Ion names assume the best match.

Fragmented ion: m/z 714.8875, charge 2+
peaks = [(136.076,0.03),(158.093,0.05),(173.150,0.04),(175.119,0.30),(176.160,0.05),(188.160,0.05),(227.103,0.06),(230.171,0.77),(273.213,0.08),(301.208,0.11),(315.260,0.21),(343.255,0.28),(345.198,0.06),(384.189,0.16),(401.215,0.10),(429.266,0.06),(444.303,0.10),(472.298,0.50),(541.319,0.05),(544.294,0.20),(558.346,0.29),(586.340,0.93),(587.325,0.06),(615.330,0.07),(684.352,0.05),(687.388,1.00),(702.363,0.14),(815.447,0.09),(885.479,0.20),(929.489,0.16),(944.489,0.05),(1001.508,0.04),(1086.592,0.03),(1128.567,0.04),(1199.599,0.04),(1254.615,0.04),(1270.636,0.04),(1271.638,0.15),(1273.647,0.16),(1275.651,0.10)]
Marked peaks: 158.093 y1-NH3, 175.119 y1, 230.171 intact tag, 273.213 a1, 301.208 b1, 384.189 y3-NH3, 401.215 y3, 429.266 b2, 544.294 b3, 615.330 b4, 684.352 b5-H2O, 702.363 b5, 815.447 b6, 885.479 y8, 929.489 b7, 1128.567 y10
Candidates, best first: {"(tmt)-AQDASLNVPER": "very high"}
Mods: a TMT 6/10/11-plex tag on the N-terminus
Formula: C57[13C]4H102N17[15N]O21
Theoretical neutral mass: 1427.7571 Da
Mass error: +2.3 ppm
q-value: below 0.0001
Species: Mus musculus

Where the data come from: Source species: Mus musculus. Recorded for this sample: material: spinal cord, Triton X-100 insoluble fraction; extract: 0.5% Triton X-100 insoluble fraction. Proteolytic enzyme: trypsin. MS used: Orbitrap Fusion Lumos.